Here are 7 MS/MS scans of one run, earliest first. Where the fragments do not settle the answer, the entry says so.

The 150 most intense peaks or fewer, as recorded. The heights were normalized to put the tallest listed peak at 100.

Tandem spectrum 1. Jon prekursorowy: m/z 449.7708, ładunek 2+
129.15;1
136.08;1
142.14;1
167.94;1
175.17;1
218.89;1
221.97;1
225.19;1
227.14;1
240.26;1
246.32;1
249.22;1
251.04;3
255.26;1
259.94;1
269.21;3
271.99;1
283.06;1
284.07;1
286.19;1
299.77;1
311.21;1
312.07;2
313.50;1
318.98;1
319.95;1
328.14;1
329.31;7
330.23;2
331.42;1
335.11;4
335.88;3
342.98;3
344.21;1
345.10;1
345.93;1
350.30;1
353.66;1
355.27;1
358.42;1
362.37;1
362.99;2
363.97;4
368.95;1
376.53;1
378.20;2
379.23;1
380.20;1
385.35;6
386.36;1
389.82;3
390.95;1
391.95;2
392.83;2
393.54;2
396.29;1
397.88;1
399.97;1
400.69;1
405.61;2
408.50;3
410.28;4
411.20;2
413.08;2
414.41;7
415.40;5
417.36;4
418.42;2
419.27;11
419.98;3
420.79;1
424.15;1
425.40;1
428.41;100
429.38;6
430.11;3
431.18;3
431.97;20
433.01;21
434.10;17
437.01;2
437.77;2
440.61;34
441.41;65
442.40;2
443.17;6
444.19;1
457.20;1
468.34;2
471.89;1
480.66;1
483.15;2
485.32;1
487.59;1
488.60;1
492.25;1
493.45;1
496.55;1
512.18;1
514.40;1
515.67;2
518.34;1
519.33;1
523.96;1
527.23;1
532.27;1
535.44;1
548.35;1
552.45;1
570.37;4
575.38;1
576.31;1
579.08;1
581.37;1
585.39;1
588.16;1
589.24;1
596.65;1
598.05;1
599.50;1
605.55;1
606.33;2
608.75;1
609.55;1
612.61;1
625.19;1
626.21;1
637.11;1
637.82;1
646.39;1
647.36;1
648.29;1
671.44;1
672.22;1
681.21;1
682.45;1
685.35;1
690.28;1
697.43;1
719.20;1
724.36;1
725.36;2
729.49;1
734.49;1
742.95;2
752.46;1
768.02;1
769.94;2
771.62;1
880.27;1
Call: unidentified

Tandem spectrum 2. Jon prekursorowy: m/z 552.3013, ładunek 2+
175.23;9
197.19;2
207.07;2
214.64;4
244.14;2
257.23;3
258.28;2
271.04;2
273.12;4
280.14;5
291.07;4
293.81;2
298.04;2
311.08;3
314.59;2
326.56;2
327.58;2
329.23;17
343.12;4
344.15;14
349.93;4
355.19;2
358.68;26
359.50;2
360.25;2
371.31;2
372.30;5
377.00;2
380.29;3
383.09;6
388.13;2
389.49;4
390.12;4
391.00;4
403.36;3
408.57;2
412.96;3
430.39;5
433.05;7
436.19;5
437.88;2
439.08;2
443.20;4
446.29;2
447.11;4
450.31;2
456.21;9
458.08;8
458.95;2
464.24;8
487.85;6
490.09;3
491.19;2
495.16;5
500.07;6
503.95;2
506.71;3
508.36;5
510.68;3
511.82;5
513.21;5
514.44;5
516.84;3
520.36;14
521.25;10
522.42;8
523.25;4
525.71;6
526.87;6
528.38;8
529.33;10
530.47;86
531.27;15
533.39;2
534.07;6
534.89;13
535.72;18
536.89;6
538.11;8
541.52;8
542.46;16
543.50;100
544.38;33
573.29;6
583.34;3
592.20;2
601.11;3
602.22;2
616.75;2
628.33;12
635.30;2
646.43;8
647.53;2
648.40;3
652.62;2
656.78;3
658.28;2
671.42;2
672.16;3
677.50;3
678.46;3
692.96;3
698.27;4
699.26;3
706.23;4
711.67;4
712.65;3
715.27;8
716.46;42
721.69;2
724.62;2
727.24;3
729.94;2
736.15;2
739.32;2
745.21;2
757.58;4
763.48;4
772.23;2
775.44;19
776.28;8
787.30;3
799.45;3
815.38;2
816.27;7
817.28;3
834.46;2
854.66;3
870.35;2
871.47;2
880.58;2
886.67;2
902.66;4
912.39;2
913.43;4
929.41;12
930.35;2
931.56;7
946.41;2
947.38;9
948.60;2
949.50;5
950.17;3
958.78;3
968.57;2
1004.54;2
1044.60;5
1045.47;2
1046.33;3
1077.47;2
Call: RGDEGTVTLR
Estimated confidence: 0.85
Elemental formula: C44H78N16O17
Calculated mass: 1102.5731 Da
Matched intensity: 25%
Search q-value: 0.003
Stretches of unproven order: G2-D3, G5-V7
Peaks accounted for:
mz,ion
175.23,y1+
311.08,b3-H2O+
329.23,b3+
458.08,b4+
458.95,b4+ iso1
543.50,precursor-H2O++
628.33,y6-H2O+
646.43,y6+
647.53,y6+ iso1
698.27,b7-NH3+
715.27,b7+
775.44,y7+
776.28,y7+ iso1
816.27,b8+
817.28,b8+ iso1
912.39,b9-NH3+
929.41,b9+
947.38,y9+

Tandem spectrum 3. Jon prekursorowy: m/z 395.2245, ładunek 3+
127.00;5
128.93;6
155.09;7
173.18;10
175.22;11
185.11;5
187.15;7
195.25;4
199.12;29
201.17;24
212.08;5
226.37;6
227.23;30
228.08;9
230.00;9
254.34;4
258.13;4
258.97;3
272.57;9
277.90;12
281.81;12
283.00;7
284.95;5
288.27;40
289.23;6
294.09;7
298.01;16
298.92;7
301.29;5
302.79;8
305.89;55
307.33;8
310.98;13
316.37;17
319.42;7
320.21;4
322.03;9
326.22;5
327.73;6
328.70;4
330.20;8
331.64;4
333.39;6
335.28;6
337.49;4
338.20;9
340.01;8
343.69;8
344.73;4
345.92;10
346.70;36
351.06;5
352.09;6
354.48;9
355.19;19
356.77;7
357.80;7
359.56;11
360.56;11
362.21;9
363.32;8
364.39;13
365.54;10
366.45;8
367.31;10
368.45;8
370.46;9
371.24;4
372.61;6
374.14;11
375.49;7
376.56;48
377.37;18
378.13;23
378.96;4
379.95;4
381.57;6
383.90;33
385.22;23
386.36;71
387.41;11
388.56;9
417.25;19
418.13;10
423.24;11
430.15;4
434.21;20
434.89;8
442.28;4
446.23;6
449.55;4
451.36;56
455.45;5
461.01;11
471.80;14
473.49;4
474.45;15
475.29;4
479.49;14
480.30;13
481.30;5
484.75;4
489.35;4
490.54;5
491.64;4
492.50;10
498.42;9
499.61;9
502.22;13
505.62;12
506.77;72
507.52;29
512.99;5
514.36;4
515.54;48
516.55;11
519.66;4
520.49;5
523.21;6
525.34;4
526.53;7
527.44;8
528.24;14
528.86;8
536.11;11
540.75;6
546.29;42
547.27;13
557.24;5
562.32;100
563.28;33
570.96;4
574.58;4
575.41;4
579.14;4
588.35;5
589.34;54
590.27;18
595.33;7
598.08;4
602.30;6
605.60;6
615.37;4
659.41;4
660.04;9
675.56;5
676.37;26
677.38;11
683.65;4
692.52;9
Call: GPQNKIEELR
Estimated confidence: 0.80
Peaks accounted for:
mz,ion
155.09,b2+
175.22,y1+
288.27,y2+
376.56,y9+++
417.25,y3+
451.36,y7++
515.54,y8++
525.34,b5+
546.29,y4+
547.27,y4+ iso1
659.41,y5+

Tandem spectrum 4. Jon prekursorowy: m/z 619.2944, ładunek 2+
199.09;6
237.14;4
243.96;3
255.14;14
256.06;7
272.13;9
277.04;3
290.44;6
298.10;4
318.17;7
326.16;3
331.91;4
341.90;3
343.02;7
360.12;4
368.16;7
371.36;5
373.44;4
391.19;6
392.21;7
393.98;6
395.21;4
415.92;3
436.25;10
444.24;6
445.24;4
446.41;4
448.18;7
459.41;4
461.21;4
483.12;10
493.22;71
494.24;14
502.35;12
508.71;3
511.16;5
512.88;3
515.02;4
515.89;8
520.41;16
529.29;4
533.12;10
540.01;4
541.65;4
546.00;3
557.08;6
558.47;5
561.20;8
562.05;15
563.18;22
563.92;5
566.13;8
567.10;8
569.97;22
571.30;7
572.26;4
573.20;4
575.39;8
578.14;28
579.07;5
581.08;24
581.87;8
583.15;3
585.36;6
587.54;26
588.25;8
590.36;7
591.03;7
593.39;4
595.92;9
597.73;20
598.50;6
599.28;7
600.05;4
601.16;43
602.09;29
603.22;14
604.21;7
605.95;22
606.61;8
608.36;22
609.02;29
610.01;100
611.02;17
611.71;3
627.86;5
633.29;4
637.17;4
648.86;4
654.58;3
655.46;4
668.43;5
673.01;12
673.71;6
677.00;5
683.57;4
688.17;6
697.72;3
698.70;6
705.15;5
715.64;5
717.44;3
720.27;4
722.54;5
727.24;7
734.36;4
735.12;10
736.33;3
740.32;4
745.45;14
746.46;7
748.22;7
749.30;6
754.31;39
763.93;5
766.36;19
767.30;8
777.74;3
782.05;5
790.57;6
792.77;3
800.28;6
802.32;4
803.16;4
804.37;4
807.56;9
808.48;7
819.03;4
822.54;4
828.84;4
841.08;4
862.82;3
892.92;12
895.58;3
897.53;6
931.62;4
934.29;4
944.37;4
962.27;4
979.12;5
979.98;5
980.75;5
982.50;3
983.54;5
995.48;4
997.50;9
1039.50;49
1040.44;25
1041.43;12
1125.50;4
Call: VVGSEC(+57.02)IGC(+57.02)TR
Estimated confidence: 0.95
Elemental formula: C48H84N16O18S2
Calculated mass: 1236.5591 Da
Matched intensity: 27%
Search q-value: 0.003
Stretches of unproven order: S4-E5, C6-I7, C9-R11
Peaks accounted for:
mz,ion
199.09,b2+
436.25,y3+
493.22,y4+
494.24,y4+ iso1
520.41,y9++
569.97,y10++
610.01,precursor-H2O++
745.45,b7+
746.46,b7+ iso1
766.36,y6+
767.30,y6+ iso1
802.32,b8+
944.37,b9-H2O+
982.50,y8+
1039.50,y9+
1040.44,y9+ iso1

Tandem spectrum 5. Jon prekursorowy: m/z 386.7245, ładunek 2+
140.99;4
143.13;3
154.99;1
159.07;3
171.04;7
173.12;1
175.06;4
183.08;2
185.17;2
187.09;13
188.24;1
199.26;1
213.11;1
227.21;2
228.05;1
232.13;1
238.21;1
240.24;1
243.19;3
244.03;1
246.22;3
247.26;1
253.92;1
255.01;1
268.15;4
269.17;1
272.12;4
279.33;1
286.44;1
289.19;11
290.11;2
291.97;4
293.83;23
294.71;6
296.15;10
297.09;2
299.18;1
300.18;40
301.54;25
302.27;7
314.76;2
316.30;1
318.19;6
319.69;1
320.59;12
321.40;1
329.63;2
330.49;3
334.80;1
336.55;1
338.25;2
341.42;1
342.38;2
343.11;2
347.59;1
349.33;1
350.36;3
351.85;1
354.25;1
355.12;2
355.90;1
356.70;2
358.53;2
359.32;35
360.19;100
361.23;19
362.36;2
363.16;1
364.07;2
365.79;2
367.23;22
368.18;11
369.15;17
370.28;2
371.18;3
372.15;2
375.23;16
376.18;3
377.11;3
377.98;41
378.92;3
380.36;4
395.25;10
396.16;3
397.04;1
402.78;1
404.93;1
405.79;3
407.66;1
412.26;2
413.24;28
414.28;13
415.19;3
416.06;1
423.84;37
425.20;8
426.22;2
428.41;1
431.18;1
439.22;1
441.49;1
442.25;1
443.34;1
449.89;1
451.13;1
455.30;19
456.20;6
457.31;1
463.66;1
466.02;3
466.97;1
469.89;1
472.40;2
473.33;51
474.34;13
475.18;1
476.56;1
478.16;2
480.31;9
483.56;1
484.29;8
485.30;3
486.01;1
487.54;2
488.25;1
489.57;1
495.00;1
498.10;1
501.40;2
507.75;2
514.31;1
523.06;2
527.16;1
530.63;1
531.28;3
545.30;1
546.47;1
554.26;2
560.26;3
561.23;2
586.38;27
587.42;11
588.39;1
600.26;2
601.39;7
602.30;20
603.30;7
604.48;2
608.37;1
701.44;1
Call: ADLLANR
Estimated confidence: 0.90
Elemental formula: C32H57N11O11
Calculated mass: 771.4239 Da
Matched intensity: 48%
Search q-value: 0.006
Stretches of unproven order: A1-D2
Peaks accounted for:
mz,ion
159.07,a2+
175.06,y1+
187.09,b2+
289.19,y2+
293.83,y5++
300.18,b3+
360.19,y3+
361.23,y3+ iso1
377.98,precursor-H2O++
395.25,b4-H2O+
396.16,b4-H2O+ iso1
413.24,b4+
455.30,y4-H2O+
473.33,y4+
474.34,y4+ iso1
484.29,b5+
485.30,b5+ iso1
586.38,y5+
587.42,y5+ iso1

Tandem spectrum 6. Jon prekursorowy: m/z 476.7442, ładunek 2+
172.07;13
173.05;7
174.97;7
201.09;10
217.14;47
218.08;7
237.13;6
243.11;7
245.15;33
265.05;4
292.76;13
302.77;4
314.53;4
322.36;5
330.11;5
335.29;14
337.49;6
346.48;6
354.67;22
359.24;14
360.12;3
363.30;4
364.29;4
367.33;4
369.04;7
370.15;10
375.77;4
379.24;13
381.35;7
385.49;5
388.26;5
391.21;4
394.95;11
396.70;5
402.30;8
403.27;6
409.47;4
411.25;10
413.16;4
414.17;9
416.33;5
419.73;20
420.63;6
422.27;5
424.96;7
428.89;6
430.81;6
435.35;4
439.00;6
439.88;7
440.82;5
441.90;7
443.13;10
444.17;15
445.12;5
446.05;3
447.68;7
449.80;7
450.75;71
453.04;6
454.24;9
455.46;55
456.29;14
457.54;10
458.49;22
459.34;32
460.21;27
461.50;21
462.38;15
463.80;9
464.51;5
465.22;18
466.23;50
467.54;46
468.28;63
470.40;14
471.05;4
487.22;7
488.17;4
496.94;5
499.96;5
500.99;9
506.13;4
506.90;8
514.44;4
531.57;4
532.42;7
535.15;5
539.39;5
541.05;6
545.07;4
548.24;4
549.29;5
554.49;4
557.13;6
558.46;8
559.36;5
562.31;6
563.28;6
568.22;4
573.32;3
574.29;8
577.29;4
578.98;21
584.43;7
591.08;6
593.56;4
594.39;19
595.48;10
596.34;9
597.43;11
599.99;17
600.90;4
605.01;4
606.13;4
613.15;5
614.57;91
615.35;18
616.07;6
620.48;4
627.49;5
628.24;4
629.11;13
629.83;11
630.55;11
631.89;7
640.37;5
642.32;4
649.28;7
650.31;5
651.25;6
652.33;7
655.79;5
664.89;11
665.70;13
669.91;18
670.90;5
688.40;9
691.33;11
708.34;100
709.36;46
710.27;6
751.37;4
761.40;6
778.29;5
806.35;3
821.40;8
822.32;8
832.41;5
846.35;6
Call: MLNQSGFR
Estimated confidence: 0.90
Elemental formula: C40H65N13O12S
Calculated mass: 951.4596 Da
Matched intensity: 26%
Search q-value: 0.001
Stretches of unproven order: G6-F7
Peaks accounted for:
mz,ion
217.14,a2+
245.15,b2+
354.67,y6++
359.24,b3+
360.12,b3+ iso1
379.24,y3+
411.25,y7++
466.23,y4+
467.54,precursor-H2O++
487.22,b4+
574.29,b5+
594.39,y5+
595.48,y5+ iso1
691.33,y6-NH3+
708.34,y6+
709.36,y6+ iso1
778.29,b7+
821.40,y7+

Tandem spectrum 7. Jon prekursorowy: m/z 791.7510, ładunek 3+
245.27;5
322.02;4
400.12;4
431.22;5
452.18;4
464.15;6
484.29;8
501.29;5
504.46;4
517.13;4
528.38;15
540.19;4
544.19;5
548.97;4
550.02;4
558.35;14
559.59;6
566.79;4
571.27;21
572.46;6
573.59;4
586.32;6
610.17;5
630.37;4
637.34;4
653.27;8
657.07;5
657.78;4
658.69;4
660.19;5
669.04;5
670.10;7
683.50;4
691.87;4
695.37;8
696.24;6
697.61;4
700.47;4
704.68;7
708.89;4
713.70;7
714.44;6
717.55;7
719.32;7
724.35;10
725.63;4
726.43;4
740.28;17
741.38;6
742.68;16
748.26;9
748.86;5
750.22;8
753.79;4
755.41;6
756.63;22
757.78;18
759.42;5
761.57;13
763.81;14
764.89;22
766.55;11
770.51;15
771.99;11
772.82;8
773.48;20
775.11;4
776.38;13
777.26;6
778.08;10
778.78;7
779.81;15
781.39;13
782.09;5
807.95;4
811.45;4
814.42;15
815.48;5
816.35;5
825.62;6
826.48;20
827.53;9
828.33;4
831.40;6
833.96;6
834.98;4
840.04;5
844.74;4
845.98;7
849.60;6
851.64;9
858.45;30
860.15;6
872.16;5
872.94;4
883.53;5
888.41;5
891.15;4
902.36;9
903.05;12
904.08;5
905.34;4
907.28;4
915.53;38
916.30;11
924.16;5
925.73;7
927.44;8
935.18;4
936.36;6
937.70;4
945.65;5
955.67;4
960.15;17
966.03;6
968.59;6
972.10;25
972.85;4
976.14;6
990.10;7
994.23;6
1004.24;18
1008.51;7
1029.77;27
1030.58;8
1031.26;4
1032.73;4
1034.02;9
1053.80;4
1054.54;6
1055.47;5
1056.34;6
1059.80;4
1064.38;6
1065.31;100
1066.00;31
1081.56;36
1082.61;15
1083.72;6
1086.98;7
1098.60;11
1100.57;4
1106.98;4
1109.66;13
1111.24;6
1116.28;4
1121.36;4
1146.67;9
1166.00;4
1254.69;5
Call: MLADIDGLQVVGQGSSGEEALRK
Estimated confidence: 0.90
Elemental formula: C99H169N29O36S
Calculated mass: 2372.2006 Da
Matched intensity: 18%
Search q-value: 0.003
Stretches of unproven order: G7-K23
Peaks accounted for:
mz,ion
245.27,b2+
431.22,b4+
544.19,b5+
748.26,y22+++
858.45,y17++
915.53,y18++
972.10,y19++
1029.77,y20++
1065.31,y21++

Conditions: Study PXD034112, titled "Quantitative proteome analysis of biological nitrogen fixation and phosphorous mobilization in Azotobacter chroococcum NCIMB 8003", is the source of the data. Recorded for this sample: organism: Azotobacter chroococcum; strain: NCIMB 8003; material: cells. Proteins were cut into peptides with trypsin. The fragmentation method was CID, and the measurements were made on Orbitrap Fusion. Fragment m/z values are accurate only to about 0.5.